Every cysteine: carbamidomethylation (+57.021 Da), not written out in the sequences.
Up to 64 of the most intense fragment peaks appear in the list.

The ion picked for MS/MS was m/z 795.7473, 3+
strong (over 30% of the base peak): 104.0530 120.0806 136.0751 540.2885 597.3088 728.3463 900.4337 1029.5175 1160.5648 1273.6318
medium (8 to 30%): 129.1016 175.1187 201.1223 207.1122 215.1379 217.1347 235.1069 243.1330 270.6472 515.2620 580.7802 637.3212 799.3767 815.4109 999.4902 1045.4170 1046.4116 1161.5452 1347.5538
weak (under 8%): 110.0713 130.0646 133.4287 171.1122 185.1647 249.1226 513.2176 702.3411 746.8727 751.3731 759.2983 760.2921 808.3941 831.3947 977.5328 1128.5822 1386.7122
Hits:
* DTTRLDIVDMLLVTAMGPPGGGR | secure, 99%
Mods: none | Precursor mass error: +0.4 ppm | Backbone bonds with an ion: 12 of 22 | Protein: Dynein axonemal heavy chain 3 (DNAH3, Q8TD57) | Taxon: Homo sapiens | Stretches of unproven order: D1-D6, V8-D9, P18-G22
Peak labels: y6+ at 540.2885, y7+ at 597.3088, y8+ at 728.3463, b9+ at 1029.5175, b10+ at 1160.5648, y10+ at 900.4337, b11+ at 1273.6318, immonium M at 104.0530, b9++ at 515.2620, b10++ at 580.7802, b11++ at 637.3212, y9+ at 799.3767, y11+ at 999.4902, int(VT) at 201.1223, y1+ at 175.1187, b7+ at 815.4109, y6++ at 270.6472, b6+ at 702.3411, b12+ at 1386.7122

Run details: The sample originates from Homo sapiens. Sample conditions: material: ejaculated spermatozoa. Protease: trypsin. MS2 fragmentation method: HCD.